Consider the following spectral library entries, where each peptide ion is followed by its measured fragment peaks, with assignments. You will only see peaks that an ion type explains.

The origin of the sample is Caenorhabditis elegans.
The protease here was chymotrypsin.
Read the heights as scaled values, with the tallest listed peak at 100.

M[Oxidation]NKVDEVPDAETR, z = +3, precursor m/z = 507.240
175.119, 6 (y1)
185.092, 5 (internal-PD-CO)
213.087, 9 (internal-PD)
245.059, 2 (b2-NH3)
245.077, 2 (internal-DE)
259.140, 3 (y2-NH3)
262.086, 4 (b2)
276.167, 22 (y2)
284.125, 5 (internal-PDA)
344.147, 3 (internal-VDE)
367.163, 2 (b6++)
390.181, 4 (b3)
405.211, 3 (y3)
413.168, 3 (internal-PDAE)
425.252, 2 (b4-CH4SO)
461.255, 2 (a4)
472.241, 2 (internal-KVDE)
476.247, 40 (y4)
489.250, 5 (b4)
540.278, 2 (b5-CH4SO)
574.246, 2 (y5-NH3)
591.274, 40 (y5)
604.278, 6 (b5)
669.321, 8 (b6-CH4SO)
688.327, 100 (y6)
705.328, 3 (a6)
715.310, 3 (b6-H2O)
733.321, 22 (b6)
768.389, 2 (b7-CH4SO)
787.398, 1 (y7)
832.391, 3 (b7)
Match confidence: 0.99

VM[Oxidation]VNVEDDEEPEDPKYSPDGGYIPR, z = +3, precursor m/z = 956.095
183.113, 6 (b2-CH4SO)
186.123, 3 (internal-VN-CO)
214.119, 13 (internal-VN)
219.115, 3 (a2)
226.155, 13 (internal-PK)
227.103, 3 (internal-EP)
229.119, 3 (internal-VE)
245.077, 6 (internal-ED)
247.111, 34 (b2)
255.145, 5 (y2-NH3)
272.172, 10 (y2)
313.187, 4 (internal-VNV)
342.094, 4 (internal-EDD-H2O)
342.130, 14 (internal-PED)
343.161, 3 (internal-NVE)
346.180, 6 (b3)
360.104, 5 (internal-EDD)
361.154, 4 (internal-M[Oxidation]VN)
374.119, 3 (internal-DEE)
385.256, 3 (y3)
389.218, 5 (internal-PKY)
396.224, 4 (b4-CH4SO)
432.229, 4 (a4)
443.196, 2 (b4-NH3)
460.223, 8 (b4)
476.251, 5 (internal-PKYS)
489.147, 4 (internal-EDDE)
495.294, 2 (b5-CH4SO)
559.292, 2 (b5)
567.277, 2 (internal-PEDPK)
626.821, 4 (y11++)
662.364, 40 (y6)
688.332, 3 (b6)
777.394, 2 (y7)
874.445, 28 (y8)
961.476, 29 (y9)
974.951, 3 (y17++)
1124.540, 35 (y10)
1252.634, 4 (y11)
1331.685, 3 (y12-H2O)
1332.657, 4 (y12-NH3)
1349.686, 100 (y12)
1464.713, 5 (y13)
1690.809, 23 (y15)
Match confidence: 0.99

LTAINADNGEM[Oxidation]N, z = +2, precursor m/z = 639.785
133.061, 40 (y1)
157.134, 19 (internal-AI-CO)
173.092, 7 (internal-TA)
185.129, 9 (internal-AI)
186.087, 12 (internal-NA)
187.144, 28 (a2)
197.129, 79 (b2-H2O)
215.139, 25 (b2)
216.098, 32 (y2-CH4SO)
228.134, 11 (internal-IN)
259.075, 11 (internal-EM[Oxidation]-H2O)
262.086, 14 (y2-H2O)
268.166, 100 (b3-H2O)
277.085, 9 (internal-EM[Oxidation])
280.097, 88 (y2)
286.176, 31 (b3)
299.172, 15 (internal-AIN)
301.115, 16 (internal-NAD)
316.096, 9 (internal-GEM[Oxidation]-H2O)
334.107, 14 (internal-GEM[Oxidation])
370.208, 5 (internal-AINA)
371.266, 20 (a4)
391.129, 6 (y3-H2O)
399.260, 8 (b4)
400.220, 6 (internal-TAIN)
402.162, 7 (y4-CH4SO)
414.200, 6 (internal-INAD)
415.157, 5 (internal-NADN)
448.150, 10 (y4-H2O)
466.161, 6 (y4)
496.278, 9 (b5-NH3)
513.304, 6 (b5)
563.178, 5 (y5-NH3)
584.341, 5 (b6)
631.232, 4 (y6-CH4SO)
699.371, 5 (b7)
702.270, 5 (y7-CH4SO)
748.258, 5 (y7-H2O)
816.314, 6 (y8-CH4SO)
870.432, 6 (b9)
Match confidence: 0.99

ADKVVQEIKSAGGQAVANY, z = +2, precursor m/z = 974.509
171.113, 10 (internal-AV)
182.081, 11 (y1)
186.087, 28 (internal-GQ)
228.134, 8 (internal-VQ)
243.109, 15 (internal-GGQ)
279.098, 20 (y2-NH3)
296.124, 14 (y2)
297.156, 28 (b3-H2O)
314.146, 15 (internal-AGGQ)
315.167, 34 (b3)
350.135, 8 (y3-NH3)
353.183, 7 (internal-QEI-H2O)
357.177, 20 (internal-VQE)
371.193, 14 (internal-QEI)
396.225, 47 (b4-H2O)
414.235, 100 (b4)
470.262, 12 (internal-VQEI)
485.309, 10 (a5)
513.304, 55 (b5)
641.361, 17 (b6)
706.383, 10 (b14++)
770.407, 35 (b7)
855.495, 11 (a8)
865.474, 10 (b8-H2O)
883.490, 46 (b8)
1011.583, 13 (b9)
1065.531, 16 (y11)
1098.612, 7 (b10)
1169.649, 18 (b11)
1411.754, 8 (b14)
1435.722, 9 (y14)
1482.792, 31 (b15)
1534.784, 9 (y15)
Match confidence: 0.99

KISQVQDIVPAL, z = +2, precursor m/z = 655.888
132.102, 2 (y1)
141.102, 26 (internal-PA-CO)
169.097, 68 (internal-PA)
169.134, 2 (internal-VP-CO)
197.129, 2 (internal-VP)
201.124, 4 (internal-IS)
203.139, 12 (y2)
216.098, 6 (internal-SQ)
228.135, 3 (internal-QV)
244.093, 2 (internal-QD)
300.192, 100 (y3)
315.167, 5 (internal-SQV)
328.186, 2 (internal-DIV)
329.218, 2 (b3)
343.161, 4 (internal-VQD)
357.177, 5 (internal-QDI)
399.260, 4 (y4)
400.220, 4 (b7++)
428.250, 4 (internal-ISQV)
440.251, 3 (b4-NH3)
456.247, 5 (internal-VQDI)
457.280, 3 (b4)
471.219, 2 (internal-QVQD)
528.353, 4 (a5)
539.319, 3 (b5-NH3)
556.346, 8 (b5)
684.409, 4 (b6)
781.424, 2 (b7-H2O)
782.407, 2 (b7-NH3)
799.433, 34 (b7)
884.521, 10 (a8)
894.508, 4 (b8-H2O)
895.488, 3 (b8-NH3)
912.516, 30 (b8)
983.590, 11 (a9)
993.574, 4 (b9-H2O)
994.557, 3 (b9-NH3)
1011.583, 35 (b9)
Match confidence: 0.99